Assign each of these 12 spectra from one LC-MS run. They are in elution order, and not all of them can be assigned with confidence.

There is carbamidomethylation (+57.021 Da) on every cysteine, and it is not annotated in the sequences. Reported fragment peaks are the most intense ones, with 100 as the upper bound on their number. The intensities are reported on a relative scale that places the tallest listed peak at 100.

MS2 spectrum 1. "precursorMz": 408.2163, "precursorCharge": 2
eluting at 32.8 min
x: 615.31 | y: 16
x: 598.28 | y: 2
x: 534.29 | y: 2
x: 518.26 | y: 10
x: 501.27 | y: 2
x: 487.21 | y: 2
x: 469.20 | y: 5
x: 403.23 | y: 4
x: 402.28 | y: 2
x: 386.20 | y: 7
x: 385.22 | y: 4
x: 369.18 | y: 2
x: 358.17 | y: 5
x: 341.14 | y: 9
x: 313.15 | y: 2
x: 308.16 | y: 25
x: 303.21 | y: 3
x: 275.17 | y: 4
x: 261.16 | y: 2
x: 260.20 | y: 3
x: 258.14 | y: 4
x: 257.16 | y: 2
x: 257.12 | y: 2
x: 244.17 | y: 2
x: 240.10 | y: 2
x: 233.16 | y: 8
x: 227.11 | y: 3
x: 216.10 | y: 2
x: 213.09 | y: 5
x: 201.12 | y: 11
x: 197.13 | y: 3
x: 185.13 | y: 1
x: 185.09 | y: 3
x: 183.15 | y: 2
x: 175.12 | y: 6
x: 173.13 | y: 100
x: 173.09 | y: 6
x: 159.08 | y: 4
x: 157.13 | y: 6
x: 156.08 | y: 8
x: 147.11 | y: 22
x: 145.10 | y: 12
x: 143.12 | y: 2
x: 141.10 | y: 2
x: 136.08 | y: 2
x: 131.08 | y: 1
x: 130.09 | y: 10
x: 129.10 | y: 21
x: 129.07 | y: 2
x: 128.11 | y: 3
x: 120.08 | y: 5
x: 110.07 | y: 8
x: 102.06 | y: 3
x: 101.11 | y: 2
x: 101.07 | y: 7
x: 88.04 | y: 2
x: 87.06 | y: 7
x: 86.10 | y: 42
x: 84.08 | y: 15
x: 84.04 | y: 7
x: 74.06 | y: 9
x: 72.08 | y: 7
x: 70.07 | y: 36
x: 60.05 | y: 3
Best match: SLPDQQK
Certainty: 90%
Could also be: none
Modifications: none; Chemical formula: C34H58N10O13
Annotated peaks: 60.05 a1, 70.07 immonium P, 84.04 immonium Q-NH3, 84.08 immonium K-NH3, 86.10 immonium L/I, 88.04 immonium D, 101.07 immonium Q, 101.11 immonium K, 129.10 y1-H2O, 130.09 y1-NH3, 147.11 y1, 173.13 a2, 185.09 internal-PD-CO, 201.12 b2, 213.09 internal-PD, 257.12 internal-QQ, 257.16 y2-H2O, 258.14 y2-NH3, 275.17 y2, 308.16 y5++, 341.14 internal-PDQ, 385.22 y3-H2O, 386.20 y3-NH3, 403.23 y3, 469.20 internal-PDQQ, 518.26 y4, 598.28 y5-NH3, 615.31 y5

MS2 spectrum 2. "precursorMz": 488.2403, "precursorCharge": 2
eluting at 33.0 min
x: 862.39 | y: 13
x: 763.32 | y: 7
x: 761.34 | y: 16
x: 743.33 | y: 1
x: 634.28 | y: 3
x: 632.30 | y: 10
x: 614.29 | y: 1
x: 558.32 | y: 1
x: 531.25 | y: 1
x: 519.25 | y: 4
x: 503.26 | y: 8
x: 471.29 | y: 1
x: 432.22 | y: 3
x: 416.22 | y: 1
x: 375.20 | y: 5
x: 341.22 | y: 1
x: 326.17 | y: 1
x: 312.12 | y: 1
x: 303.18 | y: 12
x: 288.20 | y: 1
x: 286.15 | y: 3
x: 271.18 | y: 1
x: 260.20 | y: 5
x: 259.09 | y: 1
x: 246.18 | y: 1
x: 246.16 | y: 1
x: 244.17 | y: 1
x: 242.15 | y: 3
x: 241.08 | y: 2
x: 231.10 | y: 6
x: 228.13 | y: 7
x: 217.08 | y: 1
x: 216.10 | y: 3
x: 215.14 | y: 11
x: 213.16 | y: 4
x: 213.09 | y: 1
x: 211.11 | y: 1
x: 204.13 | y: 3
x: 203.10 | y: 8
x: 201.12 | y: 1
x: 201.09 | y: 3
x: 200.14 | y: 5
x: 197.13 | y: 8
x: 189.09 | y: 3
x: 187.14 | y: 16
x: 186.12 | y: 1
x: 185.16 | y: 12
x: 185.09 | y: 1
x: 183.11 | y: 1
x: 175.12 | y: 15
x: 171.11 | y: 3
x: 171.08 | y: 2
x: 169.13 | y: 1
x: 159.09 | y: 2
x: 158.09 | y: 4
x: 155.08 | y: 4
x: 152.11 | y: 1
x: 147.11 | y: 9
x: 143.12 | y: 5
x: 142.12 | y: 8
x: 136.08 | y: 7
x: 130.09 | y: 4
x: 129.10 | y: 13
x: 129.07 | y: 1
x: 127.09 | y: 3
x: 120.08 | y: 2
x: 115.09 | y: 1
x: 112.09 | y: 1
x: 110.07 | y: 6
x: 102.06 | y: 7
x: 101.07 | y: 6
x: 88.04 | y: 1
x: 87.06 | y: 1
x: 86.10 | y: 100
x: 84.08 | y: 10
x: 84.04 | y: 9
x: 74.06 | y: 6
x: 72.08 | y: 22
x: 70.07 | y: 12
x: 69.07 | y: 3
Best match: ITEEAEQR
Certainty: 99%
Could also be: none
Modifications: none; Chemical formula: C39H66N12O17
Annotated peaks: 74.06 immonium T, 84.04 immonium E-H2O, 86.10 immonium L/I, 101.07 immonium Q, 102.06 immonium E, 112.09 immonium R-NH3, 158.09 y1-NH3, 175.12 y1, 187.14 a2, 197.13 b2-H2O, 201.09 internal-EA, 203.10 internal-TE-CO, 213.09 internal-TE-H2O, 215.14 b2, 231.10 internal-TE, 241.08 internal-EE-H2O, 259.09 internal-EE, 286.15 y2-NH3, 303.18 y2, 326.17 b3-H2O, 432.22 y3, 503.26 y4, 614.29 y5-H2O, 632.30 y5, 743.33 y6-H2O, 761.34 y6, 862.39 y7

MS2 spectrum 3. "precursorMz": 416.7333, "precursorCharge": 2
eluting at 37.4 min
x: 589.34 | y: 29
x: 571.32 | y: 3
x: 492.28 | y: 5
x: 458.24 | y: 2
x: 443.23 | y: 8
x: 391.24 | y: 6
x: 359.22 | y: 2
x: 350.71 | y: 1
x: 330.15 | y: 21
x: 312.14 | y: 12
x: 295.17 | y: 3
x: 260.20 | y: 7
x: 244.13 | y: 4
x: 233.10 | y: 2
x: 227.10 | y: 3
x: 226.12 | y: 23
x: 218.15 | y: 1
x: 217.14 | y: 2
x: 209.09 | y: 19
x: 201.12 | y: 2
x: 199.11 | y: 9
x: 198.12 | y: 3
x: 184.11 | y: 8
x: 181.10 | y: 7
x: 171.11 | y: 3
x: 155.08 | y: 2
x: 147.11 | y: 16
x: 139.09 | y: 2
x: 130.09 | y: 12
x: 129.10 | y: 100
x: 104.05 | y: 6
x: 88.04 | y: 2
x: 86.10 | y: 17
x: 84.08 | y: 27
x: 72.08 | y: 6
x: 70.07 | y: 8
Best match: DKPTMIK
Certainty: 95%
Could also be: none
Modifications: none; Chemical formula: C36H65N9O11S
Annotated peaks: 70.07 immonium P, 84.08 immonium K-NH3, 86.10 immonium L/I, 88.04 a1, 104.05 immonium M, 129.10 y1-H2O, 130.09 y1-NH3, 147.11 y1, 226.12 b2-H2O, 227.10 b2-NH3, 244.13 b2, 260.20 y2, 295.17 y5++, 312.14 internal-PTM-H2O, 330.15 internal-PTM, 350.71 y6-NH3++, 359.22 y6++, 391.24 y3, 443.23 internal-PTMI, 492.28 y4, 571.32 y5-H2O, 589.34 y5

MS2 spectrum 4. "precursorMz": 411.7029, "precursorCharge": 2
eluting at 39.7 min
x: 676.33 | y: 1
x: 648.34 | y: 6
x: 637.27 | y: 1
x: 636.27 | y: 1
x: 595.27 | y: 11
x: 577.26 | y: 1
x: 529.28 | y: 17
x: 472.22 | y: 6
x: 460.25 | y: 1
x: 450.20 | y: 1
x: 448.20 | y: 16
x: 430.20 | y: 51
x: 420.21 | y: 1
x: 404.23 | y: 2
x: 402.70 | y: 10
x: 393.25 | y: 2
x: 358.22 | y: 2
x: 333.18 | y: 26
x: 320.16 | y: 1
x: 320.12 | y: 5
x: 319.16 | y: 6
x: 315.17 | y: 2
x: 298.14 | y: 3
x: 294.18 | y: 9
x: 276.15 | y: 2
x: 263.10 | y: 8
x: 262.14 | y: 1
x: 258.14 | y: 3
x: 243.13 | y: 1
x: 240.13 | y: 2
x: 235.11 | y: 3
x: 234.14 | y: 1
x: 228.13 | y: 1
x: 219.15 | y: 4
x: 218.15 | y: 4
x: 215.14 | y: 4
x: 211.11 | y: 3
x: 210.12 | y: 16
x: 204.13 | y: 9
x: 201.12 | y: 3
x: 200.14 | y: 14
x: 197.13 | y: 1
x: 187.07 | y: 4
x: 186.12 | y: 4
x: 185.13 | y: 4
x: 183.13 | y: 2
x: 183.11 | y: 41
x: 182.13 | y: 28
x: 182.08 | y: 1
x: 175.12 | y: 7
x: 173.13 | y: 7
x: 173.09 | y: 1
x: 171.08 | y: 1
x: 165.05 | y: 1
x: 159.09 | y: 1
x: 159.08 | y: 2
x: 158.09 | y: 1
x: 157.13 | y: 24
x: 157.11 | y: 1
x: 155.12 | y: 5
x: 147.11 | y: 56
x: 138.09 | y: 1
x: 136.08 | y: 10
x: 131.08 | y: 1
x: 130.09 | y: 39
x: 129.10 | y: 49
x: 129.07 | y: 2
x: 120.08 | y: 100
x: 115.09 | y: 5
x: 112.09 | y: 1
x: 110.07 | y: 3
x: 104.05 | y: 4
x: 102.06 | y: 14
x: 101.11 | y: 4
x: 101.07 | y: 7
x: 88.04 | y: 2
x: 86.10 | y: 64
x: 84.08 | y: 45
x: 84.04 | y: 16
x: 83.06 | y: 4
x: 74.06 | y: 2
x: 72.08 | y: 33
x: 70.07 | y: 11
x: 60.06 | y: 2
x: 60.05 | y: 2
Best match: QVFDGEK
Certainty: 85%
Could also be: none
Modifications: none; Chemical formula: C36H55N9O13
Annotated peaks: 72.08 immonium V, 84.04 immonium E-H2O, 84.08 immonium K-NH3, 88.04 immonium D, 101.07 a1, 101.11 immonium K, 102.06 immonium E, 120.08 immonium F, 129.10 y1-H2O, 130.09 y1-NH3, 147.11 y1, 200.14 a2, 210.12 b2-H2O, 211.11 b2-NH3, 228.13 b2, 258.14 y2-H2O, 276.15 y2, 298.14 y5++, 315.17 y3-H2O, 320.12 internal-FDG, 333.18 y3, 402.70 precursor-H2O++, 448.20 y4, 472.22 b4-H2O, 577.26 y5-H2O, 595.27 y5, 676.33 y6-H2O

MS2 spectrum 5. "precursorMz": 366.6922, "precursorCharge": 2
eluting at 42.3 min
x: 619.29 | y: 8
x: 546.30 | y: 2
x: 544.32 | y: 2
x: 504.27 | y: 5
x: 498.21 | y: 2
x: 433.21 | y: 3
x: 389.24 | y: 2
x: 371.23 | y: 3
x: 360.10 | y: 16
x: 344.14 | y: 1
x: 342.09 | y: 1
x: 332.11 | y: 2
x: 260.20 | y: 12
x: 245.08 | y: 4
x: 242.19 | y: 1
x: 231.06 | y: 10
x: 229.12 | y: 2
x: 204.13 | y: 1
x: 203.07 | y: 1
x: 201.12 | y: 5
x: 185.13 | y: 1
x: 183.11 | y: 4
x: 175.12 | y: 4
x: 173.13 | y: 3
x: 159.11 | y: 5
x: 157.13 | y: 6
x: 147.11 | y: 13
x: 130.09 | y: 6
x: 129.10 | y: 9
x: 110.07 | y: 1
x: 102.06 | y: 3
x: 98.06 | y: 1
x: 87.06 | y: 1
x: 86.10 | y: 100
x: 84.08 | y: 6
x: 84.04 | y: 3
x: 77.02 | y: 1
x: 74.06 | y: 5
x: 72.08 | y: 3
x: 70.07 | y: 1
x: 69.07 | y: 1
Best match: LGSLDDL
Certainty: 15%
Could also be: IGSLDDL (15%)
Annotated peaks under the best match: 86.10 immonium L/I, 173.13 internal-SL-CO, 183.11 internal-SL-H2O, 201.12 internal-SL, 203.07 internal-DD-CO, 229.12 y2-H2O, 231.06 internal-DD, 344.14 y3-H2O, 371.23 b4, 619.29 y6

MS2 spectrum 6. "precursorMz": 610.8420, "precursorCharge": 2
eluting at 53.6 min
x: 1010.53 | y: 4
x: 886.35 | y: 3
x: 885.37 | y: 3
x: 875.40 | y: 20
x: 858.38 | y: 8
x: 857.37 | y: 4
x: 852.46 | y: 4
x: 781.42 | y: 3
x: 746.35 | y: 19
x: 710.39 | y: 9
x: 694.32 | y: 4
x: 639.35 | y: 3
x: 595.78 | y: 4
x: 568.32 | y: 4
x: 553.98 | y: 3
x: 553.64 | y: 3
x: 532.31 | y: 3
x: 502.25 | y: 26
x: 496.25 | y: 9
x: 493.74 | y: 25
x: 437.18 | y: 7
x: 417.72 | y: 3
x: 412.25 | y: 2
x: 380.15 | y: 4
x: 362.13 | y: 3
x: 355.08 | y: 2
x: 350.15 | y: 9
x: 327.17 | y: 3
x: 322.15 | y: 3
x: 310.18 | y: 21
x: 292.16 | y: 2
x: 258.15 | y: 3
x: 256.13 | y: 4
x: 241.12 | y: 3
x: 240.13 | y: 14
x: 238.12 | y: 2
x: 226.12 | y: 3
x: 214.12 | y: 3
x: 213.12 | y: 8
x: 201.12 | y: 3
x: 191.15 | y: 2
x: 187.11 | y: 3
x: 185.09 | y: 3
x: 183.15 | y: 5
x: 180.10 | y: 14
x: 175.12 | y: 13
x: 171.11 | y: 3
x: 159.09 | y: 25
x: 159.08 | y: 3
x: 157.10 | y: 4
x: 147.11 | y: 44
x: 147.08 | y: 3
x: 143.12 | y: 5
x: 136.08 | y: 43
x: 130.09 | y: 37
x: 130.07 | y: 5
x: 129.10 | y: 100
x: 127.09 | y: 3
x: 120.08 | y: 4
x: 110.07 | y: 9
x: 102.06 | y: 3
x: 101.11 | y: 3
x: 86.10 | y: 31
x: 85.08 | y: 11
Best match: LPSAAAAAPAPQR
Certainty: 70%
Could also be: none
Annotated peaks: 86.10 immonium L/I, 175.12 y1, 183.15 a2, 568.32 y5, 639.35 y6, 710.39 y7, 781.42 y8, 852.46 y9, 1010.53 y11

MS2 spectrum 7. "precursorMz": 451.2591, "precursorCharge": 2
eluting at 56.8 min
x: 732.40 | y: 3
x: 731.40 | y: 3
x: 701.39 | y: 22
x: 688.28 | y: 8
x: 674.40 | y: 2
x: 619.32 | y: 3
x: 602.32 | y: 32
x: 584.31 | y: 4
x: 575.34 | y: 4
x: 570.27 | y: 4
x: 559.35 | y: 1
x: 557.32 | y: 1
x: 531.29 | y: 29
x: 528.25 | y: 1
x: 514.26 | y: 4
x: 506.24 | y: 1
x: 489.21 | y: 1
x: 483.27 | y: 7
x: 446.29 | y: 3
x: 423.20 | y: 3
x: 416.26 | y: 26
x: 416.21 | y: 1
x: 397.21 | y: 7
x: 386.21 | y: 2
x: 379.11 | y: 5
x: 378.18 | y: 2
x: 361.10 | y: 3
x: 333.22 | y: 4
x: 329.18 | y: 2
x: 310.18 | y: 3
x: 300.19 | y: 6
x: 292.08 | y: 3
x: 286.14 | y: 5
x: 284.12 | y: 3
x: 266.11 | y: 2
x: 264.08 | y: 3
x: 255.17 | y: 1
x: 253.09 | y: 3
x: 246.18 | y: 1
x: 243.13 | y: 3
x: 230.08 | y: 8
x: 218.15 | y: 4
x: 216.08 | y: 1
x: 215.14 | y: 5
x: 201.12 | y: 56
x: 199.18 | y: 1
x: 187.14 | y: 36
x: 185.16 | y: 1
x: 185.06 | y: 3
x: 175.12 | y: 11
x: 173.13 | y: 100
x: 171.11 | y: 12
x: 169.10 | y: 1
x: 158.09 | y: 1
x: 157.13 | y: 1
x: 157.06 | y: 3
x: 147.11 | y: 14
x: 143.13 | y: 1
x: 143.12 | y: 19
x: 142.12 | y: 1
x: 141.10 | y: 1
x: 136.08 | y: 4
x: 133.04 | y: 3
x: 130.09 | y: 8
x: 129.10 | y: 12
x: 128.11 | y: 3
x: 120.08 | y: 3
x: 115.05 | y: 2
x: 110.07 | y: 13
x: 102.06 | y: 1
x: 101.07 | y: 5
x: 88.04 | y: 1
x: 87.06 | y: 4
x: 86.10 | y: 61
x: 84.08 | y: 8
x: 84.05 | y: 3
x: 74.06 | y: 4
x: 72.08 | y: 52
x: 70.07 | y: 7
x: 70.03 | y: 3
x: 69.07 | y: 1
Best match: SIIGDQLR
Certainty: 30%
Could also be: none
Annotated peaks: 84.05 immonium Q-NH3, 86.10 immonium L/I, 88.04 immonium D, 101.07 immonium Q, 158.09 y1-NH3, 173.13 a2, 175.12 y1, 201.12 b2, 286.14 internal-IGD, 416.26 y3, 514.26 y4-NH3, 531.29 y4, 701.39 y6
Probable co-eluting peptide: VALIQCAK, charge 2, m/z 451.76; its peaks: 147.11 y1, 171.11 b2, 218.15 y2, 378.18 y3, 506.24 y4, 619.32 y5, 732.40 y6

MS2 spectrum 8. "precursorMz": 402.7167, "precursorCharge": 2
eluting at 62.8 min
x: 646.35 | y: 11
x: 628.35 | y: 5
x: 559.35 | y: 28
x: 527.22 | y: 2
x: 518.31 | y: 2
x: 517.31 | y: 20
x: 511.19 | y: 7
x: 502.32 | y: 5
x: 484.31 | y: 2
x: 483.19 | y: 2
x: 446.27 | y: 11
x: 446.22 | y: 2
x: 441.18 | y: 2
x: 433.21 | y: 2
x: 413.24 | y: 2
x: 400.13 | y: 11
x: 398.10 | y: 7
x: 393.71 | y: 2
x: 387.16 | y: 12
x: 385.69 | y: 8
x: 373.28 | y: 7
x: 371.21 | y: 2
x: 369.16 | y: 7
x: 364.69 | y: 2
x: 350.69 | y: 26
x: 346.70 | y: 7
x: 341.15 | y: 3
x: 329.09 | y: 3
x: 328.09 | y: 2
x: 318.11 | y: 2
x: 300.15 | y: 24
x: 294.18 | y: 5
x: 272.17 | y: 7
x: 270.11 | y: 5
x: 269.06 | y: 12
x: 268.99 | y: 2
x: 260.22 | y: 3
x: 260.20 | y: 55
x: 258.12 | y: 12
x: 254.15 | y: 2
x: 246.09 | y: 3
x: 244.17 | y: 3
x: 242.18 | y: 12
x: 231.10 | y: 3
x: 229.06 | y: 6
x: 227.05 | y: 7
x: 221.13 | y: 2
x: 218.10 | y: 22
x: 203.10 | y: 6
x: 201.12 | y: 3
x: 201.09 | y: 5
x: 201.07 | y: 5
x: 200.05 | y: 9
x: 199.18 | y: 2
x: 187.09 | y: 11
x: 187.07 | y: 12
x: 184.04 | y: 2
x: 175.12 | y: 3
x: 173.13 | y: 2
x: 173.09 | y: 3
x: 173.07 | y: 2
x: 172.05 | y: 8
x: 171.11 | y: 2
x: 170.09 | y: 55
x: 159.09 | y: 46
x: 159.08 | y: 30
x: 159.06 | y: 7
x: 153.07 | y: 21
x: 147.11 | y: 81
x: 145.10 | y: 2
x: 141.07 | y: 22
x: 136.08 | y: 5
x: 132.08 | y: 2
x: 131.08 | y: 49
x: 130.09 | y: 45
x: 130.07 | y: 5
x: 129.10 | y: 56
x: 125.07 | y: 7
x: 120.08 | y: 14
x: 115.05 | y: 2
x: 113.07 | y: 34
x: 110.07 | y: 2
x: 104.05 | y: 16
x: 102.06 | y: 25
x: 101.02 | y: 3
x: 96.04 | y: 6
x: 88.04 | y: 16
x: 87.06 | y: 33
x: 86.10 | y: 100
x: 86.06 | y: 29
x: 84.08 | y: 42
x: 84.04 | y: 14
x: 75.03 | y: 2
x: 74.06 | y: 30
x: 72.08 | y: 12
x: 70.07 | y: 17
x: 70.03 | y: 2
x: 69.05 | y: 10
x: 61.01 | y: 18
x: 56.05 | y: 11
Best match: GTEAWLK
Certainty: 85%
Could also be: none
Modifications: none; Chemical formula: C37H57N9O11
Annotated peaks: 74.06 immonium T, 84.04 immonium E-H2O, 84.08 immonium K-NH3, 86.10 immonium L/I, 102.06 immonium E, 129.10 y1-H2O, 130.09 y1-NH3, 131.08 a2, 141.07 b2-H2O, 147.11 y1, 159.08 b2, 159.09 immonium W, 242.18 y2-H2O, 260.20 y2, 270.11 b3-H2O, 341.15 b4-H2O, 369.16 internal-EAW-H2O, 371.21 internal-AWL, 387.16 internal-EAW, 393.71 precursor-H2O++, 446.27 y3, 517.31 y4, 527.22 b5-H2O, 628.35 y5-H2O, 646.35 y5

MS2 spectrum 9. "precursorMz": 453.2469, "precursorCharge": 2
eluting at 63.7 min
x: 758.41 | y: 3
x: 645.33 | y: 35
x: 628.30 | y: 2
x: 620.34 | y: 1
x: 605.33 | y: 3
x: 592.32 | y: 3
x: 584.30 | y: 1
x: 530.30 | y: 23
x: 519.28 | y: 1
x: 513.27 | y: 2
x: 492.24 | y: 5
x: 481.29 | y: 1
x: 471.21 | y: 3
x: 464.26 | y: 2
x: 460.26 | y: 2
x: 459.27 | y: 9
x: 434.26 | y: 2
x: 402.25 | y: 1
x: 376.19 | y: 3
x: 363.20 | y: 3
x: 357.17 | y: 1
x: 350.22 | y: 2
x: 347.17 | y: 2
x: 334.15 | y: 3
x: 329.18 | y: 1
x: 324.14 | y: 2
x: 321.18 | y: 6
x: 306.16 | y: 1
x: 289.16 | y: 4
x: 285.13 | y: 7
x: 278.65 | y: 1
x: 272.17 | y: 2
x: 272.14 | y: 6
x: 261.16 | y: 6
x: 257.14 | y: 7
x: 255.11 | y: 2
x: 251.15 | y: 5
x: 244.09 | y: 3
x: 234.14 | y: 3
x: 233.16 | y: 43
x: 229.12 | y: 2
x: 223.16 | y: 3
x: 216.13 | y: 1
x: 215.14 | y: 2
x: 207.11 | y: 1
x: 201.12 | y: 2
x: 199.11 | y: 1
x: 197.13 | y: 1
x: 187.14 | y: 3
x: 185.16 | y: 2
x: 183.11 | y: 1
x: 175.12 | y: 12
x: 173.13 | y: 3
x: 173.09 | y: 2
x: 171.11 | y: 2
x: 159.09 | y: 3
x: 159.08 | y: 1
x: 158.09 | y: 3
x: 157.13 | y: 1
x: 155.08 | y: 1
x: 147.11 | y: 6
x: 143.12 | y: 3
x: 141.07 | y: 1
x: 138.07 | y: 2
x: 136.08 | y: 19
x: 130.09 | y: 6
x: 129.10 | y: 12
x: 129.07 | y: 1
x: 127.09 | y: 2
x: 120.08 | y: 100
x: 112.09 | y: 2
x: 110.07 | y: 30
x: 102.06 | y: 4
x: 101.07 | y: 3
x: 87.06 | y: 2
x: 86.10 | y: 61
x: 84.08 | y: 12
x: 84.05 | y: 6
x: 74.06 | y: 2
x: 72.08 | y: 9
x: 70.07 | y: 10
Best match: FLDAGINR
Certainty: 98%
Could also be: none
Modifications: none; Chemical formula: C40H64N12O12
Annotated peaks: 86.10 immonium L/I, 87.06 immonium N, 101.07 internal-AG-CO, 112.09 immonium R-NH3, 120.08 immonium F, 129.07 internal-AG, 143.12 internal-GI-CO, 158.09 y1-NH3, 171.11 internal-GI, 175.12 y1, 201.12 internal-LD-CO, 229.12 internal-LD, 233.16 a2, 244.09 internal-DAG, 257.14 y5-NH3++, 261.16 b2, 272.14 y2-NH3, 289.16 y2, 357.17 internal-LDAG, 376.19 b3, 402.25 y3, 459.27 y4, 513.27 y5-NH3, 530.30 y5, 628.30 y6-NH3, 645.33 y6, 758.41 y7
Probable co-eluting peptide: HFWISSK, charge 2, m/z 452.74; its peaks: 147.11 y1, 234.14 y2, 285.13 b2, 321.18 y3, 434.26 y4, 471.21 b3, 620.34 y5

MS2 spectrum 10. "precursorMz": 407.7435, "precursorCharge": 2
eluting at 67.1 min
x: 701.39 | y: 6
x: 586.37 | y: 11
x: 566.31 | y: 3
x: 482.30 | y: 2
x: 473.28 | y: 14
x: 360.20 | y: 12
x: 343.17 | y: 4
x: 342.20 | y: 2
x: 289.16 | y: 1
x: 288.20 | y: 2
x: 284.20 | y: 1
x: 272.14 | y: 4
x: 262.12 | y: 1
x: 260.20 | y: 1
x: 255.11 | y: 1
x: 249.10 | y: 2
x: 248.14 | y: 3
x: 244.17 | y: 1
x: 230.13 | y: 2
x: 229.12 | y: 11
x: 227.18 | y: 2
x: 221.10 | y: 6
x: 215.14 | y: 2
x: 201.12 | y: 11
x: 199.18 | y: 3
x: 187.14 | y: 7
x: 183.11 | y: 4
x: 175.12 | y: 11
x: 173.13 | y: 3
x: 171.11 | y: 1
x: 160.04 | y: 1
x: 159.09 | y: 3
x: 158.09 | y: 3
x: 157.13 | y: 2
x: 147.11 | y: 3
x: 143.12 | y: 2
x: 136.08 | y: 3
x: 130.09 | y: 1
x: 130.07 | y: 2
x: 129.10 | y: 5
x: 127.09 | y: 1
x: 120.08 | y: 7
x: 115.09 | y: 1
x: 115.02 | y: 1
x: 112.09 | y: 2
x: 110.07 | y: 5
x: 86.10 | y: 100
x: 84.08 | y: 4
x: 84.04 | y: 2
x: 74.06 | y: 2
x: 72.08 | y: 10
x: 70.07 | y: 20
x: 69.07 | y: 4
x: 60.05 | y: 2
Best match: IDILANR
Certainty: 95%
Could also be: none
Modifications: none; Chemical formula: C35H63N11O11
Annotated peaks: 86.10 immonium L/I, 112.09 immonium R-NH3, 158.09 y1-NH3, 175.12 y1, 199.18 internal-IL-CO, 201.12 a2, 227.18 internal-IL, 229.12 b2, 272.14 y2-NH3, 289.16 y2, 342.20 b3, 343.17 y3-NH3, 360.20 y3, 473.28 y4, 586.37 y5, 701.39 y6

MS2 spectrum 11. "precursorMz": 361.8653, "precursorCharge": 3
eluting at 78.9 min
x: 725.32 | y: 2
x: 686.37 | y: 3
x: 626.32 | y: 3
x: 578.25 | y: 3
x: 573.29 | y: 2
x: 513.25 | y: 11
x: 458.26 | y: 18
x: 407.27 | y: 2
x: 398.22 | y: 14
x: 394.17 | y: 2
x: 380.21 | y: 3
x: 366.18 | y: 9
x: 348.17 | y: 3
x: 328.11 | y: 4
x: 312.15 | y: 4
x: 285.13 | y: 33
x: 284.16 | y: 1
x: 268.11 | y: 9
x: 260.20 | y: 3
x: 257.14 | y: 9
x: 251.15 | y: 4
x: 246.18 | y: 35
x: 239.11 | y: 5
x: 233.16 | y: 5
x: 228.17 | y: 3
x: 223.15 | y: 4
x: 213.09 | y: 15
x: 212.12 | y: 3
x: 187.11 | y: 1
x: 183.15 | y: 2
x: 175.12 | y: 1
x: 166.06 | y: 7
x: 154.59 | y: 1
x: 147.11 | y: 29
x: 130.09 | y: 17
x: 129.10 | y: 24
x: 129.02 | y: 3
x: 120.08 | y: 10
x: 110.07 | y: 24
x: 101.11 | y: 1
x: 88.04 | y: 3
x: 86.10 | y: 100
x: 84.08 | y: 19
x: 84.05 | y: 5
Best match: LFHIDPDVK
Certainty: 85%
Could also be: none
Modifications: none; Chemical formula: C51H78N12O14
Annotated peaks: 84.08 immonium K-NH3, 86.10 immonium L/I, 88.04 immonium D, 101.11 immonium K, 110.07 immonium H, 120.08 immonium F, 129.10 y1-H2O, 130.09 y1-NH3, 147.11 y1, 213.09 internal-DP, 223.15 internal-HI-CO, 228.17 y2-H2O, 233.16 a2, 246.18 y2, 251.15 internal-HI, 257.14 internal-FH-CO, 285.13 internal-FH, 312.15 internal-PDV, 328.11 internal-DPD, 366.18 internal-HID, 380.21 b3-H2O, 398.22 b3, 458.26 y4, 513.25 internal-FHID, 573.29 y5, 626.32 b5, 686.37 y6

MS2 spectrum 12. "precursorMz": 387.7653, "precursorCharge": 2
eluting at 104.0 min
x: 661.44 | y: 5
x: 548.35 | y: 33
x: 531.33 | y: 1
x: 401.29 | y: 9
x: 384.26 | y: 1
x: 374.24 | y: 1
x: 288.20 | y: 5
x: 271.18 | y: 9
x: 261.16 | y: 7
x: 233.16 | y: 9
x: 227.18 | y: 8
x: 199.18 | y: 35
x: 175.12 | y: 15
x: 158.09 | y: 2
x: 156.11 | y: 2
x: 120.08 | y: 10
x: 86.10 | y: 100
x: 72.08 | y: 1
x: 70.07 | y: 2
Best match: not identified

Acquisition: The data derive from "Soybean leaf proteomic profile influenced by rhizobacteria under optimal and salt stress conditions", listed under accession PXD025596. Sample species: Glycine max. Leaf protein extracted with a plant total protein kit after methanol/acetone washes, tryptic digestion, shotgun LC-MS/MS on Orbitrap, Mascot search against soybean RefSeq. Recorded for this sample: material: leaf; setting: growth chamber, vermiculite; time: 28 days after planting. Digested with trypsin. Instrument | Q Exactive HF.